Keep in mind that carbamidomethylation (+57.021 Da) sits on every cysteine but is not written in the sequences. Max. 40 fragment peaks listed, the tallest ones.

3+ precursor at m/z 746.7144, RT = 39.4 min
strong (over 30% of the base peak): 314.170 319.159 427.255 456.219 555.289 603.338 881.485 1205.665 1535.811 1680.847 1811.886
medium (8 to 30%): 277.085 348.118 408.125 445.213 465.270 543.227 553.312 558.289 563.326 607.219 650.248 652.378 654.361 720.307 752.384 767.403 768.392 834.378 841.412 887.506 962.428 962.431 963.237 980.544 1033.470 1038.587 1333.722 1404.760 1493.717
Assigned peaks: internal M[Oxidation]E = 277.085, b3 = 314.170, y3 = 319.159, internal MM[Oxidation]E = 408.125, b4 = 427.255, internal AELM = 445.213, y4 = 456.219, y5 = 555.289, b5 = 558.289, y12^2 = 603.338, y6 = 654.361, y16^2 = 767.403, y7 = 768.392, b7 = 834.378, b8-CH4SO = 841.412, y8 = 881.485, b9 = 962.431, y9 = 980.544, b10 = 1033.470, y12 = 1205.665, y14 = 1333.722, y15 = 1404.760, y17 = 1680.847, y18 = 1811.886
First choice: LAELMM[Oxidation]EAGAPAGVLNVVHGDK, likely; else LAELM[Oxidation]MEAGAPAGVLNVVHGDK, unlikely
These differ only in where the modification sits.
Organism: Caulobacter vibrioides
Neutral mass: 2237.121 Da

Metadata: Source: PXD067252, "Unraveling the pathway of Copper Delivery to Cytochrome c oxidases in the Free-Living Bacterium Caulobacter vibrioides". Species sampled: Caulobacter vibrioides NA1000. Recorded for this sample: strain: NA1000; material: whole cells. The protease here was trypsin. Measured on timsTOF Pro.